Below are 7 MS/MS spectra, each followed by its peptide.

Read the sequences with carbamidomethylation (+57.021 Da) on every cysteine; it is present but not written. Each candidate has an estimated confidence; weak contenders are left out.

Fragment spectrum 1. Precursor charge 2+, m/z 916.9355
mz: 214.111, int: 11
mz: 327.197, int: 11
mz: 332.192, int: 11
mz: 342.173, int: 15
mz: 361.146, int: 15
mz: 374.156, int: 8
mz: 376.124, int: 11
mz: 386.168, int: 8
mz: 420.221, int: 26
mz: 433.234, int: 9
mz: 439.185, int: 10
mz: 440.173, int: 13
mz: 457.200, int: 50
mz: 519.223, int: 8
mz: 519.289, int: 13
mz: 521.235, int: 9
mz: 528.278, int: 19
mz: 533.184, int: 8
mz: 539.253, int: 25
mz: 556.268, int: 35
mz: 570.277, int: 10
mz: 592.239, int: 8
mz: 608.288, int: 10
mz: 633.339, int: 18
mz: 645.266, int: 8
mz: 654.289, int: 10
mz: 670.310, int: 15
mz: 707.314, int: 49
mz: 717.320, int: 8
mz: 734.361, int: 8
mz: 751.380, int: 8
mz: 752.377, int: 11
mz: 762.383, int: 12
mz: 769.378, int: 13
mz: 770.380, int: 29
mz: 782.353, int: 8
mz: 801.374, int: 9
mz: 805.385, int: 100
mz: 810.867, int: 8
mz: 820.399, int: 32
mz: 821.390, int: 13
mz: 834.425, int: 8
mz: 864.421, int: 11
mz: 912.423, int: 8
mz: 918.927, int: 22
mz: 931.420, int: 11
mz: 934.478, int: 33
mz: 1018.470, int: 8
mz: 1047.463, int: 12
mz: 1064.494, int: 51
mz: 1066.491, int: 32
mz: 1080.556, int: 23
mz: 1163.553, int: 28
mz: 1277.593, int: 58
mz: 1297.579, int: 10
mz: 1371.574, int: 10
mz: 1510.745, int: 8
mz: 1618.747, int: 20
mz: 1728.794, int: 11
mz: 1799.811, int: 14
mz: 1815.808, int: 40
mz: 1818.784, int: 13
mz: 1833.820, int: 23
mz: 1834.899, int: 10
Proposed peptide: NVQDVNVCVGDNVCIK 99%
Elemental formula: C74H125N23O27S2
Error: +0.4 ppm
Explained intensity: 43%
From protein: Hyaluronidase PH-20 (Spam1, P48794)
Organism: Mus musculus
Measured neutral mass: 1831.856 Da
Peaks accounted for: 420.221 y(3), 519.289 y(4), 633.339 y(5), 805.385 y(7), 1064.494 y(9), 1163.553 y(10), 1277.593 y(11), 342.173 b(3), 457.200 b(4), 556.268 b(5), 670.310 b(6), 769.378 b(7), 1047.463 y(9)-NH3, 801.374 y(14)-H2O²⁺, 439.185 b(4)-H2O, 440.173 b(4)-NH3, 539.253 b(5)-NH3, 751.380 b(7)-H2O

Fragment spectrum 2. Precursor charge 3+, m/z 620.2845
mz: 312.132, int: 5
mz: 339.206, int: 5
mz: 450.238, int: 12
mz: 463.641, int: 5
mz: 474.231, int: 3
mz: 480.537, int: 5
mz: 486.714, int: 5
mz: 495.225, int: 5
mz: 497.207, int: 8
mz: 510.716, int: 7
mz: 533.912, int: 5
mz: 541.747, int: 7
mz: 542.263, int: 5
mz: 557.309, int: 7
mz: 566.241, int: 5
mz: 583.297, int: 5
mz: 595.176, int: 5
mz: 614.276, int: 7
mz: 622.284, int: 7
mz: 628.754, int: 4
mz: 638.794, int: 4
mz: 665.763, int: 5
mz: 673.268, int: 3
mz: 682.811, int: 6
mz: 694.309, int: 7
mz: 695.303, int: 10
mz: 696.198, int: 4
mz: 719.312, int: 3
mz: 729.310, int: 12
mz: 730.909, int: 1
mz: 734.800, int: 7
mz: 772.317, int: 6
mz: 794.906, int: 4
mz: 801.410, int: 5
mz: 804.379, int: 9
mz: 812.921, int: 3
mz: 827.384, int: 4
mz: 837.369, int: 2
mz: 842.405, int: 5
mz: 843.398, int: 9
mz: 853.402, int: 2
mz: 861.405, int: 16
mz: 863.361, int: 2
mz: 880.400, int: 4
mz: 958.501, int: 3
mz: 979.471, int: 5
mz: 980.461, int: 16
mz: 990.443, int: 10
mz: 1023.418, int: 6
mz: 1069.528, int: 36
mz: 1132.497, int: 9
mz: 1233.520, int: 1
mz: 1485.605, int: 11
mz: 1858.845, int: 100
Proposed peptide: HDIEAQWHDESHLNK 99%
Elemental formula: C80H115N25O27
Error: -4.2 ppm
Explained intensity: 21%
From protein: N-acetyllactosaminide alpha-1,3-galactosyltransferase (Ggta1, P23336)
Organism: Mus musculus
Measured neutral mass: 1857.832 Da
Peaks accounted for: 842.405 y(7), 979.471 y(8), 682.811 y(11)²⁺, 861.405 y(14)²⁺, 495.225 b(4), 694.309 b(6), 880.400 b(7), 1132.497 b(9), 1485.605 b(12), 638.794 y(10)-NH3²⁺, 863.361 b(7)-NH3, 665.763 b(11)-H2O²⁺, 734.800 b(12)-NH3²⁺, 614.276 precursor-H2O³⁺

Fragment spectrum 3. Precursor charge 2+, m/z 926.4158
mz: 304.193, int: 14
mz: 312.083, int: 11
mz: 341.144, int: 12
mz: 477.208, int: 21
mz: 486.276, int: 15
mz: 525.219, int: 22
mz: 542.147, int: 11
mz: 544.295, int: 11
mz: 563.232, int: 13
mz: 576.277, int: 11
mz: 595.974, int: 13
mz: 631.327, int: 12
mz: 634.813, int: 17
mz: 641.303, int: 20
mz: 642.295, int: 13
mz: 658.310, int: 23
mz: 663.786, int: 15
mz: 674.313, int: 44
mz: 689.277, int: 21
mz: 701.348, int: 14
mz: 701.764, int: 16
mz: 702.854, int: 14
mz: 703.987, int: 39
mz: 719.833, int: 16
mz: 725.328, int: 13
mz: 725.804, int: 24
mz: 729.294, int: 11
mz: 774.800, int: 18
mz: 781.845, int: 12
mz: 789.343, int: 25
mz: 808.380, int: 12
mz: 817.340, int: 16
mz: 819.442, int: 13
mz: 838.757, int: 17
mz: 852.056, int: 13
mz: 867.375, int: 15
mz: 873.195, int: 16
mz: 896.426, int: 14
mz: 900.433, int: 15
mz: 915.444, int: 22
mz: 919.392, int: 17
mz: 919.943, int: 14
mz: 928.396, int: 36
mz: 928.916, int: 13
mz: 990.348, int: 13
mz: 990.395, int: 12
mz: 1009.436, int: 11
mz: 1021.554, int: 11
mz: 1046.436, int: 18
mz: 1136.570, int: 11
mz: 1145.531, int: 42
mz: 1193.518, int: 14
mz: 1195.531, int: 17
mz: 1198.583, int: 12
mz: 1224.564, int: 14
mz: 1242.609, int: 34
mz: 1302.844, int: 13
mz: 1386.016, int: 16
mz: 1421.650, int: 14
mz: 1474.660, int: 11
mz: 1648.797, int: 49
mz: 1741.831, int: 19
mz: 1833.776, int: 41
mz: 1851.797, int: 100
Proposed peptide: GLTCQVFEQDTPGDER 90%
Elemental formula: C76H118N22O30S
Error: +3.5 ppm
Explained intensity: 12%
Measured neutral mass: 1850.817 Da
Peaks accounted for: 674.313 y(6), 789.343 y(7), 1046.436 y(9), 1193.518 y(10), 781.845 y(13)-H2O²⁺, 641.303 b(6)-H2O, 642.295 b(6)-NH3

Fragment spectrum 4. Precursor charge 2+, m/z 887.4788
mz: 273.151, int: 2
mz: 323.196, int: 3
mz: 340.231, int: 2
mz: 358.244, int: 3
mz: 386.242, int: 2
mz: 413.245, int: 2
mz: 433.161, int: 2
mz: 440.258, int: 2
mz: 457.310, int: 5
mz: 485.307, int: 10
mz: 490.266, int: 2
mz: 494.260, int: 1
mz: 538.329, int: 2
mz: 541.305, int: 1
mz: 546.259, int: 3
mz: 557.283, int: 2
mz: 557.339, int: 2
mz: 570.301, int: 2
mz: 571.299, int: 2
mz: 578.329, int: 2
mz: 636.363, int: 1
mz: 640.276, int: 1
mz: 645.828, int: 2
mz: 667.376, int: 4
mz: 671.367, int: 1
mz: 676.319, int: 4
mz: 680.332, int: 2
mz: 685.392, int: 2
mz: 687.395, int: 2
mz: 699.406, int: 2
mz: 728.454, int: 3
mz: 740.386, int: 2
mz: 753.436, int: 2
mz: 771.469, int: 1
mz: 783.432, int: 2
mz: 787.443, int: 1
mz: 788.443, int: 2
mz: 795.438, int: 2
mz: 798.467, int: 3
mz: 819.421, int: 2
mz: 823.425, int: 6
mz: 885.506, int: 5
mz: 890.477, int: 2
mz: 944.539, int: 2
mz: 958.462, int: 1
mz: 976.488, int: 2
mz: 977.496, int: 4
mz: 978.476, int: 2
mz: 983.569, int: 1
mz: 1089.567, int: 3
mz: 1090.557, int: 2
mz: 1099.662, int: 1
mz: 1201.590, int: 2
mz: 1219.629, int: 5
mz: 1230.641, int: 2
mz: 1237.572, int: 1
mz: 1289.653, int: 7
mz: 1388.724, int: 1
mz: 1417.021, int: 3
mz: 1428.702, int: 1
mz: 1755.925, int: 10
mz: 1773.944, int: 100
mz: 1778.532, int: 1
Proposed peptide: KGSLVAELSTIEFSHR 90%
Elemental formula: C78H128N22O25
Error: +0.5 ppm
Explained intensity: 60%
From protein: Dynein axonemal intermediate chain 2 (Dnai2, A2AC93)
Organism: Mus musculus
Measured neutral mass: 1772.943 Da
Peaks accounted for: 976.488 y(8), 1089.567 y(9), 1289.653 y(11), 1388.724 y(12), 823.425 y(15)²⁺, 273.151 b(3), 386.242 b(4), 485.307 b(5), 685.392 b(7), 798.467 b(8), 885.506 b(9), 958.462 y(8)-H2O, 1201.590 y(10)-NH3, 538.329 b(6)-H2O, 667.376 b(7)-H2O, 358.244 a(4), 1773.944 precursor

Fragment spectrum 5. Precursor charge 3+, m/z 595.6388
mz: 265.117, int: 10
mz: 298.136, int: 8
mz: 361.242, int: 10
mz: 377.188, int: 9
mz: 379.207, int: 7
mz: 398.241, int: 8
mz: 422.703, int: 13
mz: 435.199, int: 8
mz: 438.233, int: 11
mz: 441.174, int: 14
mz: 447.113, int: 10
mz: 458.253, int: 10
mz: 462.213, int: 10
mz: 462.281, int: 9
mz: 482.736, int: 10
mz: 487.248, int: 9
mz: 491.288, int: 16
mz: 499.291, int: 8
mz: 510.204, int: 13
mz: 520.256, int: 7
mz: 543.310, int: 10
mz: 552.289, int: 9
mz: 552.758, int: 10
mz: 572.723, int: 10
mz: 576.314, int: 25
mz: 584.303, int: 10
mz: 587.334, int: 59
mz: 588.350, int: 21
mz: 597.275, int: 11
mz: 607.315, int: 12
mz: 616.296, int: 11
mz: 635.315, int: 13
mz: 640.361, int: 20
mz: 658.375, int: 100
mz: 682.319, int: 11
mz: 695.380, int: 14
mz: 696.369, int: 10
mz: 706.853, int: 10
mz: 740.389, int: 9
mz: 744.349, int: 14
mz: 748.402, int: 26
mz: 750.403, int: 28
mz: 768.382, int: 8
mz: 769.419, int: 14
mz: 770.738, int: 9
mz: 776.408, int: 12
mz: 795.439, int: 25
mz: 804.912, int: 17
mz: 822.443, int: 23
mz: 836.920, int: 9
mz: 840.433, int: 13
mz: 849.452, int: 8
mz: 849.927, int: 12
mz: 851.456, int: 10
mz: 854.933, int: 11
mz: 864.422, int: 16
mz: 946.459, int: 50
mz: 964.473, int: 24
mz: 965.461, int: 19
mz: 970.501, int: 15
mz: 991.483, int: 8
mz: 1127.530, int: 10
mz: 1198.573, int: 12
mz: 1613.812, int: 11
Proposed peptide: SAEPHLLDTYAPEITK 90%
Elemental formula: C80H125N19O27
Error: -2.6 ppm
Explained intensity: 44%
From protein: Ran-binding protein 17 (Ranbp17, Q99NF8)
Organism: Mus musculus
Measured neutral mass: 1783.895 Da
Peaks accounted for: 361.242 y(3), 587.334 y(5), 658.375 y(6), 849.452 y(15)²⁺, 635.315 b(6), 748.402 b(7), 964.473 b(9), 482.736 b(9)²⁺, 1127.530 b(10), 1198.573 b(11), 640.361 y(6)-H2O, 740.389 y(13)-H2O²⁺, 804.912 y(14)-H2O²⁺, 840.433 y(15)-H2O²⁺, 946.459 b(9)-H2O, 607.315 a(6), 298.136 int. AEP, 435.199 int. AEPH, 576.314 int. PHLLD

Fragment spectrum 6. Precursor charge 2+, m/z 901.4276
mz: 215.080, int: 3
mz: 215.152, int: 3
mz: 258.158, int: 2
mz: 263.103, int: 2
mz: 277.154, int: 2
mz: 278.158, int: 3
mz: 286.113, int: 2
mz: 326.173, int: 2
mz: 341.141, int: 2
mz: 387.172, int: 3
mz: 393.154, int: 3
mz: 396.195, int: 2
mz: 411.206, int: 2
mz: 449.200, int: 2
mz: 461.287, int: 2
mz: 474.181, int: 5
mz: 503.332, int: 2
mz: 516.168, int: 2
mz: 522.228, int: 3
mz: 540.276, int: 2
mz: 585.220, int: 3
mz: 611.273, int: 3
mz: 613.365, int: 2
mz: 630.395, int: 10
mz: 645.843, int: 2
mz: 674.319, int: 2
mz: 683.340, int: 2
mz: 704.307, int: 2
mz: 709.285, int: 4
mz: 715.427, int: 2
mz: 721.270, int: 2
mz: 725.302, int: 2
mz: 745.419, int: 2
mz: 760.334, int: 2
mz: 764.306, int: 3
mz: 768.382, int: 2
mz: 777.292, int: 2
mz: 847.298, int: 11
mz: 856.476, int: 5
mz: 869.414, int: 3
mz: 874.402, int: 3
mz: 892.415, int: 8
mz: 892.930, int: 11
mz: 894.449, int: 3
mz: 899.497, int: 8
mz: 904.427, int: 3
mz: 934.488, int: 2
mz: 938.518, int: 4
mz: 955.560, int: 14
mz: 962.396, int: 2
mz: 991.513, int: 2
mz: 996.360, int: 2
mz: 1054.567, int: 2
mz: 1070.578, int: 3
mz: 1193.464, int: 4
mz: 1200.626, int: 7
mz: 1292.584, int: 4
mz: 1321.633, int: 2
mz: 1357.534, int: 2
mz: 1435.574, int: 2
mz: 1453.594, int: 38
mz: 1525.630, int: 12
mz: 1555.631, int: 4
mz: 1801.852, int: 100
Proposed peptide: KDDDEEDPLDQLITR 90%
Elemental formula: C74H120N20O32
Error: +1.6 ppm
Explained intensity: 47%
From protein: Cytochrome c oxidase assembly factor 4 homolog, mitochondrial (COA4, Q8BT51)
Organism: Mus musculus
Measured neutral mass: 1800.841 Da
Peaks accounted for: 630.395 y(5), 745.419 y(6), 955.560 y(8), 1070.578 y(9), 474.181 b(4), 847.298 b(7), 258.158 y(2)-H2O, 613.365 y(5)-NH3, 938.518 y(8)-NH3, 341.141 b(3)-H2O, 585.220 b(5)-H2O, 892.415 precursor-H2O²⁺, 1801.852 precursor, 326.173 int. DPL

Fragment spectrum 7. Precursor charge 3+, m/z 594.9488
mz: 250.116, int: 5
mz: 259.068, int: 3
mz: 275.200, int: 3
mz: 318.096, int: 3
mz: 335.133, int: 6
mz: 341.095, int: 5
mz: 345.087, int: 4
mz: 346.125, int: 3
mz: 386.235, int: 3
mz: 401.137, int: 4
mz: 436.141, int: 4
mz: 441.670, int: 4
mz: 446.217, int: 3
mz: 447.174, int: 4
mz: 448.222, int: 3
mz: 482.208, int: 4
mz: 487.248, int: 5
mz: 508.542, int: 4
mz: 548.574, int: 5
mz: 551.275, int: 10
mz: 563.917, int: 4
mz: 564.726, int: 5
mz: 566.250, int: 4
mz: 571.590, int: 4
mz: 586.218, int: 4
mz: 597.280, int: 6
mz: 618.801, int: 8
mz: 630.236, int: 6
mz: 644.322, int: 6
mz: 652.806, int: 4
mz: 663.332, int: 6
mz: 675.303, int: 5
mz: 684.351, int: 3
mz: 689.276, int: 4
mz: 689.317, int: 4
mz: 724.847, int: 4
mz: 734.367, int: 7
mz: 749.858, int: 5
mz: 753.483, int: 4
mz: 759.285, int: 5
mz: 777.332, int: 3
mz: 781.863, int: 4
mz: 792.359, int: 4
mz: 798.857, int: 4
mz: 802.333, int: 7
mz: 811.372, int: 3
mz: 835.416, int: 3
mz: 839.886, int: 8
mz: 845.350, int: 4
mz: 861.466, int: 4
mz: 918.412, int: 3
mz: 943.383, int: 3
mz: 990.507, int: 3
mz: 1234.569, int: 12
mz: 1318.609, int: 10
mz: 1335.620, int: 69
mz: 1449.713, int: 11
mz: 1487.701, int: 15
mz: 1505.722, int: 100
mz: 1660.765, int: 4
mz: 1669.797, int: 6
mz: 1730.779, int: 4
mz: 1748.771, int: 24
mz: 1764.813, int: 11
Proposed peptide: NYGLTDEEKAEEEKK 90%
Elemental formula: C75H119N19O31
Error: -4.1 ppm
Explained intensity: 51%
From protein: Adenylate kinase 7 (Ak7, Q9D2H2)
Organism: Mus musculus
Measured neutral mass: 1781.825 Da
Peaks accounted for: 861.466 y(7), 990.507 y(8), 1234.569 y(10), 1335.620 y(11), 724.847 y(12)²⁺, 1505.722 y(13), 335.133 b(3), 448.222 b(4), 386.235 y(3)-H2O, 644.322 y(5)-H2O, 487.248 y(8)-NH3²⁺, 551.275 y(9)-H2O²⁺, 1318.609 y(11)-NH3, 1487.701 y(13)-H2O, 250.116 a(2), 346.125 int. TDE

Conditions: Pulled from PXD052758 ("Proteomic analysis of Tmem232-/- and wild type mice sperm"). Sample source (organism): Mus musculus. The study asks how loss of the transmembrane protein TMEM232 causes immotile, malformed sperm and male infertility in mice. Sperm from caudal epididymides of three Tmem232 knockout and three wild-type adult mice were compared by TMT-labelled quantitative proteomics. Digested with trypsin. The instrument was timsTOF Pro. Peaks come from MaxQuant's processed lists, in which most multiply charged fragments are given as 1+.